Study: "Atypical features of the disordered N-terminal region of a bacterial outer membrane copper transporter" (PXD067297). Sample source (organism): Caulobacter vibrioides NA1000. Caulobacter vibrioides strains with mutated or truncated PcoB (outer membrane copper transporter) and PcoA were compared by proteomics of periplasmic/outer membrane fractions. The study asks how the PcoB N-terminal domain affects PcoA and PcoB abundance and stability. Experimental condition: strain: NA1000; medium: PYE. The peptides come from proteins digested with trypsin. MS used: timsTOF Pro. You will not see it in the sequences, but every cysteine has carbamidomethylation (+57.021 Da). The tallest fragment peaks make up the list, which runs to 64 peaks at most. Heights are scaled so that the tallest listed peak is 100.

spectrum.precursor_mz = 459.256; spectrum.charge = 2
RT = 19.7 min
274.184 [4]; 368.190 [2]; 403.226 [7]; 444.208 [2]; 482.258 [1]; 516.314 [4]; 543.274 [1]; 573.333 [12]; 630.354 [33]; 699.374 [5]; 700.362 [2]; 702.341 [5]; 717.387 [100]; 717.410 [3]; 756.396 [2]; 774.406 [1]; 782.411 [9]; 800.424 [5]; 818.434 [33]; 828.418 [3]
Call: VTSGGIEVR
How sure: 0.99
Other contenders: nothing close
PTMs: none; Chemical formula: C38H68N12O14; Backbone bonds with an ion: 7 of 8; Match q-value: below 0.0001; Protein match: 30S ribosomal protein S1 (CCNA_03702, A0A0H3CCW5); Location: 469-477; Species: Caulobacter vibrioides; Cleavage: one end was not made by the enzyme
Assignments:
y2: 274.184
y3: 403.226
y4: 516.314
y5: 573.333
y6: 630.354
y7-H2O: 699.374
y7-NH3: 700.362
y7: 717.387
y8-H2O: 800.424
y8: 818.434